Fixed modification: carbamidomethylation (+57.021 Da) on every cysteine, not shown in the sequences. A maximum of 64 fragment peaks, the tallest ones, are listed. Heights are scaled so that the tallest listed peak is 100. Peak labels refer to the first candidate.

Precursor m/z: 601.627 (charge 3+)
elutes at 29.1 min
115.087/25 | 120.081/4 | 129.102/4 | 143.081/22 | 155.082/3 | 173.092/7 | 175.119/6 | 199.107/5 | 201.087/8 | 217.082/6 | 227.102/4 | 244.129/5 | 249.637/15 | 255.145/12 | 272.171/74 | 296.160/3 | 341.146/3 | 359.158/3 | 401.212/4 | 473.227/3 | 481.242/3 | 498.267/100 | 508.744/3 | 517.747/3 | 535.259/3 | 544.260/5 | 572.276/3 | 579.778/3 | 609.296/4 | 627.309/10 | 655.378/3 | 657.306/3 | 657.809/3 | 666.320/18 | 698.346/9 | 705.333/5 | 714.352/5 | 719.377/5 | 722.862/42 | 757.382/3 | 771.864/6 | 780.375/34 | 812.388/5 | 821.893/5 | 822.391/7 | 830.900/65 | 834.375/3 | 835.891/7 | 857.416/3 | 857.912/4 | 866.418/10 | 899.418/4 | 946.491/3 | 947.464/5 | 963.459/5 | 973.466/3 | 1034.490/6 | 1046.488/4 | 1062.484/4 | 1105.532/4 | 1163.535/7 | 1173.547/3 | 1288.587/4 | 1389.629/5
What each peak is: 498.267 -> y4, 272.171 -> y2, 830.900 -> y14²⁺, 722.862 -> y12²⁺, 780.375 -> y13²⁺, 115.087 -> a2, 143.081 -> b2, 666.320 -> y11²⁺, 249.637 -> y4²⁺, 255.145 -> y2-NH3, 866.418 -> y15²⁺, 627.309 -> y5, 698.346 -> y6, 201.087 -> int. AE, 822.391 -> y14-NH3²⁺, 173.092 -> int. AT, 771.864 -> y13-NH3²⁺, 175.119 -> y1, 217.082 -> int. TD, 199.107 -> int. EP-CO, 714.352 -> y12-NH3²⁺, 812.388 -> y7, 244.129 -> b3, 821.893 -> y14-H2O²⁺, 544.260 -> b10-H2O²⁺, 227.102 -> int. EP, 1046.488 -> y9, 120.081 -> imm(F), 899.418 -> y8, 857.912 -> y15-NH3²⁺, 1288.587 -> b12-NH3, 401.212 -> y3, 609.296 -> y5-H2O, 1105.532 -> b10, 857.416 -> y15-H2O²⁺, 155.082 -> int. AT-H2O, 757.382 -> b7, 657.809 -> y11-NH3²⁺, 341.146 -> b4-H2O, 579.778 -> b11-H2O²⁺, 973.466 -> b9-H2O, 481.242 -> y4-NH3, 359.158 -> b4
Candidates, best first: {"AATDLERFSNAEPEPR": "99%"}
Modified residues: none; Elemental formula: C76H119N23O28; Calculated mass: 1801.8595 Da; Share of listed intensity explained: 87%; Cleavages seen: 14 of 15; Precursor neutral mass: 1801.859 Da; Stretches of unproven order: E6-R7

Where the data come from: Sample details: run type: standard. Acquired with HCD fragmentation. Sample: chemically synthesised peptides.